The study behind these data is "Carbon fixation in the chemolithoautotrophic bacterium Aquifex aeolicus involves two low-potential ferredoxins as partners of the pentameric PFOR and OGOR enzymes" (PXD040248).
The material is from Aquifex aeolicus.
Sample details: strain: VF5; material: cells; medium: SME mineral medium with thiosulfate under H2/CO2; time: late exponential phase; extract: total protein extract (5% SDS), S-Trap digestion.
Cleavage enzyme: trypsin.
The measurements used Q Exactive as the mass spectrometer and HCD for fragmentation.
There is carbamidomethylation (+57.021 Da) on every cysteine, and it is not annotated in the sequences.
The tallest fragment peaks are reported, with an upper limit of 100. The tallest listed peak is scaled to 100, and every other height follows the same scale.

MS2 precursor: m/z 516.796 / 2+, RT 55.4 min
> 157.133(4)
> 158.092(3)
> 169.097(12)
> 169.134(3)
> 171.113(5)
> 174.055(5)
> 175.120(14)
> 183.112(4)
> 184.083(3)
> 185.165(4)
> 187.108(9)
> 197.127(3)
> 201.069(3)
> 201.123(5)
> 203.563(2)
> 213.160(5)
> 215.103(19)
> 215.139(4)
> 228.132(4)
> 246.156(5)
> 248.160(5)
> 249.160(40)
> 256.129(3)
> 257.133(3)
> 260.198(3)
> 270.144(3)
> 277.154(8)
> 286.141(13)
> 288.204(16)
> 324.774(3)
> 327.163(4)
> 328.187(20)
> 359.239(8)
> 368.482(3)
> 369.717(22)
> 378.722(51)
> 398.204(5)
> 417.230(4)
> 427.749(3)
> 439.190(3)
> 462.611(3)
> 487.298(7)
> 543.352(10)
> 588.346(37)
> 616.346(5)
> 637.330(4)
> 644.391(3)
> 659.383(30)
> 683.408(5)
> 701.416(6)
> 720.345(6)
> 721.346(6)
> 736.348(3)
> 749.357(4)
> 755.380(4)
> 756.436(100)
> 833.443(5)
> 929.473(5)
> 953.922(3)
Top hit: EGVFIQAIR (prob. 90%)
Formula: C47H77N13O13 | Protein match: Putative 8-amino-7-oxononanoate synthase (bioF, O66875) | Protein positions: 326-334 | Species: Aquifex aeolicus | Observed mass: 1031.577 Da | Order taken from the database: E1-V3, F4-I5
What each peak is: 288.204 is y2, 175.120 is y1, 286.141 is b3, 359.239 is y3, 487.298 is y4, 158.092 is y1-NH3